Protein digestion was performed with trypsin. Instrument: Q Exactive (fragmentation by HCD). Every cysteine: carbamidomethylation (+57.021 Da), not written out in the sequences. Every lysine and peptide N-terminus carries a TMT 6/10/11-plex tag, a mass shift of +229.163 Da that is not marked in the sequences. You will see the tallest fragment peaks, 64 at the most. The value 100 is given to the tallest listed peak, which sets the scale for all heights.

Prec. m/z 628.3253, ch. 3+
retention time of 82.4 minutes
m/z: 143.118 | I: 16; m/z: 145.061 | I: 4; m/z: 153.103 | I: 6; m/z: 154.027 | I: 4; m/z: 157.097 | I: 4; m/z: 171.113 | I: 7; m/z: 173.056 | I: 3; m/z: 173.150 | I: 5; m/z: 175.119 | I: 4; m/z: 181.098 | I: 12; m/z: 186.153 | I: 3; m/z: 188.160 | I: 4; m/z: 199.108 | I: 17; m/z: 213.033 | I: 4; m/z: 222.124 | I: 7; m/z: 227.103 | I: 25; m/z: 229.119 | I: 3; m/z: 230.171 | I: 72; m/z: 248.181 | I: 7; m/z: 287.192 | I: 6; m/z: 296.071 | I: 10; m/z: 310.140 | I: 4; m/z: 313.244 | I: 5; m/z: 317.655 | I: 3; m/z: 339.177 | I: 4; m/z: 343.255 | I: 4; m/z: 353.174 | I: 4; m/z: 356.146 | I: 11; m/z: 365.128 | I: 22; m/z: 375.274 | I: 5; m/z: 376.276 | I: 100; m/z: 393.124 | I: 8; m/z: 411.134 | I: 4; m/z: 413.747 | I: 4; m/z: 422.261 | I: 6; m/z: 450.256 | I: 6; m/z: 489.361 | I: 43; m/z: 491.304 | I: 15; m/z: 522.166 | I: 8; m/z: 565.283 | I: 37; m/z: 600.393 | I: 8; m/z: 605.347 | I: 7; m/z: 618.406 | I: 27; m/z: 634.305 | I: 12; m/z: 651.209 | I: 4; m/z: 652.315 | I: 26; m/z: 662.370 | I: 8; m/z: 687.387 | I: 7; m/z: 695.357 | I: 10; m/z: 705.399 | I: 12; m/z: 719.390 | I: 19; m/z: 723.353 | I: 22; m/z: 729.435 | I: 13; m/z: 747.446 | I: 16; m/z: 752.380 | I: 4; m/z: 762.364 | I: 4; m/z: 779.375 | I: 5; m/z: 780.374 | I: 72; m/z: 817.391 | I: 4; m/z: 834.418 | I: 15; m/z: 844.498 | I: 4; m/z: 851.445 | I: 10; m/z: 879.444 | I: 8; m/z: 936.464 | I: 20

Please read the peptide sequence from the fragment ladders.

Taking the precursor at m/z 628.3253 with its charge of 3+, we get a neutral mass of 1881.954 Da.

The y-ion series, read from the C-terminus, with a start of 19.018 (water plus a proton):
y1 376.276: +357.258 = K(+229.16)
y2 491.304: +115.028 = D
y3 605.347: +114.043 = N
y4 662.370: +57.023 = G
y5 719.390: +57.020 = G
y6 834.418: +115.028 = D
Mass difference, last y ion to MH+: 1048.54 = an open gap

For the b series, read from the N-terminus and start from a proton (1.007):
b1 287.192: +286.185 = G with the terminal +229.16
b2 450.256: +163.064 = Y
b3 565.283: +115.027 = D
b4 652.315: +87.032 = S
b5 723.353: +71.038 = A
b6 780.374: +57.021 = G
b7 879.444: +99.070 = V
b8 936.464: +57.020 = G

Between the cleavages of b 936.464 and y 834.418, by the precursor mass: 113.09 = L/I

The peptide that matches is GYDSAGVGLDGGNDK, with a calculated mass of 1881.947 Da. Telling L from I takes more than these masses.

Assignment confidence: 99%
Fragment assignments: 143.118 = int(GL-CO); 145.061 = int(DG-CO); 157.097 = int(GV); 171.113 = int(GL); 173.056 = int(DG); 229.119 = int(LD); 230.171 = whole tag; 287.192 = b1; 376.276 = y1; 422.261 = a2; 450.256 = b2; 491.304 = y2; 565.283 = b3; 605.347 = y3; 634.305 = b4-H2O; 652.315 = b4; 662.370 = y4; 695.357 = a5; 719.390 = y5; 723.353 = b5; 752.380 = a6; 762.364 = b6-H2O; 780.374 = b6; 817.391 = y6-NH3; 834.418 = y6; 851.445 = a7; 879.444 = b7; 936.464 = b8